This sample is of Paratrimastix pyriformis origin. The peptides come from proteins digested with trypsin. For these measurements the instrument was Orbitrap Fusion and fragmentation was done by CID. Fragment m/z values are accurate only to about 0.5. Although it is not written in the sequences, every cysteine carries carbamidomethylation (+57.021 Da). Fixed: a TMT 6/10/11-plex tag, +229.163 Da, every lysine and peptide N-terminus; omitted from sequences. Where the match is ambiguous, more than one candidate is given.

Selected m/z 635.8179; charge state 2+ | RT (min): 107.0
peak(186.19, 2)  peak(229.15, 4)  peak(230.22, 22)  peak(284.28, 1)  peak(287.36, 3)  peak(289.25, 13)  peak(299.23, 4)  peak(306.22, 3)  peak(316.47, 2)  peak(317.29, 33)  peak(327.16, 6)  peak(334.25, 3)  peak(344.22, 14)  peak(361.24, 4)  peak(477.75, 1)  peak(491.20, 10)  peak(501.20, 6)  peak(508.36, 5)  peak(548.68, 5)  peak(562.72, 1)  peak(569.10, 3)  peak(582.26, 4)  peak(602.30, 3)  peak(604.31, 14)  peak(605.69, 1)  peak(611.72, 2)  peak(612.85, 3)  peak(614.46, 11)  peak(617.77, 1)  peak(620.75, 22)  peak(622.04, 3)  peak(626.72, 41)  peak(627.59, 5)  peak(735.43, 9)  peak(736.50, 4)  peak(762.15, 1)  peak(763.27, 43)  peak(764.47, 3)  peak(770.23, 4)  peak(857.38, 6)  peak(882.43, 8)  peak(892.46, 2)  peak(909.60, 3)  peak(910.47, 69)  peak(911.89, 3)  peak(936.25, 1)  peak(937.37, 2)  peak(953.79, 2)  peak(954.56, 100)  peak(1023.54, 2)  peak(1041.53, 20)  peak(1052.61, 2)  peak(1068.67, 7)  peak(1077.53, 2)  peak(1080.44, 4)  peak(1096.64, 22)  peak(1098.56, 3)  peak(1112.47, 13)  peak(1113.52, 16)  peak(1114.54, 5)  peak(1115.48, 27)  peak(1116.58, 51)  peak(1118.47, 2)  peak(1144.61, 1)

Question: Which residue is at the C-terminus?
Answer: Arginine [R].

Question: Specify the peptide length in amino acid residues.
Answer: The peptide is 8 residues long.

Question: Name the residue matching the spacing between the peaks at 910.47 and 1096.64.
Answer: A residue mass of 186.08, that of tryptophan (W), matches the observed gap of 186.17.

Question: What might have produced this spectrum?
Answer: SPSMMFWR
Certainty: 0.99
Other contenders: nothing close

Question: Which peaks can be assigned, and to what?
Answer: {"289.25": "a1", "317.29": "b1", "344.22": "y2-NH3", "361.24": "y2", "491.20": "y3-NH3", "501.20": "b3", "508.36": "y3", "604.31": "a4", "614.46": "b4-H2O", "626.72": "precursor-H2O²⁺", "735.43": "a5", "763.27": "b5", "764.47": "b5 isotope", "770.23": "y5", "857.38": "y6", "882.43": "a6", "892.46": "b6-H2O", "910.47": "b6", "937.37": "y7-NH3", "954.56": "y7", "1096.64": "b7"}